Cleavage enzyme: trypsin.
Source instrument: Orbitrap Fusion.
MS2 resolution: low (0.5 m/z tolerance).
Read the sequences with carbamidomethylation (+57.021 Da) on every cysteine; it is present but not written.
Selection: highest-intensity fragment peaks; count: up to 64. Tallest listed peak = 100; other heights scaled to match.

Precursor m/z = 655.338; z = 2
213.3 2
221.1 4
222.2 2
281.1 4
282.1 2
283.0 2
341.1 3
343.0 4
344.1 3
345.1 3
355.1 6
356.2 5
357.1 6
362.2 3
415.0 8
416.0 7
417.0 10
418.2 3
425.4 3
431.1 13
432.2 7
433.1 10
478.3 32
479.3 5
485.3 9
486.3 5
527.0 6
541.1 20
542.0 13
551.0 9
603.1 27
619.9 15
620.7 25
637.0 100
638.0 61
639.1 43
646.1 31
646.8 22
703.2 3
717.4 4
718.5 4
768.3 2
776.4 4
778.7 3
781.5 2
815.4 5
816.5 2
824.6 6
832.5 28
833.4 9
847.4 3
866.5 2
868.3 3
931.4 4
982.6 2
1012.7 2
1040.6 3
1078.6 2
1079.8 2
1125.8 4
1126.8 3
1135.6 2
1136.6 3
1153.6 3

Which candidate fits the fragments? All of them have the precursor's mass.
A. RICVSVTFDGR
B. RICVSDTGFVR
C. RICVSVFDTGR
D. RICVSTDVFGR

D

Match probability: 99%
Assigned peaks:
* 478.3 = y4
* 1040.6 = y9
* 1153.6 = y10 +I
* 717.4 = b6
* 832.5 = b7 +D
* 417.0 = b7^2
* 931.4 = b8 +V
* 1078.6 = b9 +F
* 362.2 = y3-NH3
* 1136.6 = y10-NH3
* 815.4 = b7-NH3
* 646.1 = prec-H2O^2
* 479.3 = y4 13C
* 816.5 = b7-NH3 13C
* 833.4 = b7 13C